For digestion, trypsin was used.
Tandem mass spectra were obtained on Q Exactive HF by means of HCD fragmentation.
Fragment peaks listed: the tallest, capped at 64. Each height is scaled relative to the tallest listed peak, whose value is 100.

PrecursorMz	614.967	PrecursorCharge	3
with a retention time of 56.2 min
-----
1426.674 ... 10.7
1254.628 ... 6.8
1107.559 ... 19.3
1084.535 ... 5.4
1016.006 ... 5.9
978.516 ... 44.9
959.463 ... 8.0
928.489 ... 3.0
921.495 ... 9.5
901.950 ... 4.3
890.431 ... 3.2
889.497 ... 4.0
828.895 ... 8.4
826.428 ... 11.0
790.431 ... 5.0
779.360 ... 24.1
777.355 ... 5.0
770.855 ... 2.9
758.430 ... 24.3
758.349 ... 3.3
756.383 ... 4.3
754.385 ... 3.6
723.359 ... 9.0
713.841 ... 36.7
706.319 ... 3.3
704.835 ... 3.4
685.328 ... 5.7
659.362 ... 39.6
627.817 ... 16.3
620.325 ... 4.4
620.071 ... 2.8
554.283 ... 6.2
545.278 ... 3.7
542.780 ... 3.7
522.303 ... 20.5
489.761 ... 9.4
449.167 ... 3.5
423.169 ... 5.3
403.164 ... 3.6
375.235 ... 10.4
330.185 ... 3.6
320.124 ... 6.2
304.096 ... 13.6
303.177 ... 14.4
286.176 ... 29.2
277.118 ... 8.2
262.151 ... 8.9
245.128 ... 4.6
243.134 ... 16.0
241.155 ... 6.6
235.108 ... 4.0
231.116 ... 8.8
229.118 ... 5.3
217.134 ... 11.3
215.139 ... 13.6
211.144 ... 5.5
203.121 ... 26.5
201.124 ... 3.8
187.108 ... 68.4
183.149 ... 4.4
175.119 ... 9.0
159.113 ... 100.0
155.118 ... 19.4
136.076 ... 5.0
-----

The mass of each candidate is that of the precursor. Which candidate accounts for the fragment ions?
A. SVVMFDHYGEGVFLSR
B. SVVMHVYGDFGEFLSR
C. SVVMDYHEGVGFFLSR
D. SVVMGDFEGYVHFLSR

Answer: D

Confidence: 0.99
Fragment assignments: 175.119 [y1]; 262.151 [y2]; 375.235 [y3]; 522.303 [y4]; 659.362 [y5]; 330.185 [y5 2+]; 758.430 [y6]; 921.495 [y7]; 978.516 [y8]; 489.761 [y8 2+]; 1107.559 [y9]; 554.283 [y9 2+]; 1254.628 [y10]; 627.817 [y10 2+]; 685.328 [y11 2+]; 1426.674 [y12]; 713.841 [y12 2+]; 779.360 [y13 2+]; 828.895 [y14 2+]; 187.108 [b2]; 286.176 [b3]; 545.278 [y9-H2O 2+]; 704.835 [y12-H2O 2+]; 770.855 [y13-NH3 2+]; 159.113 [a2]; 201.124 [internal LS]; 203.121 [internal VM-CO]; 231.116 [internal VM]; 277.118 [internal FE]; 304.096 [internal MGD]; 320.124 [internal GDF]; 403.164 [internal VMGD]; 449.167 [internal GDFE]; 136.076 [Y immonium]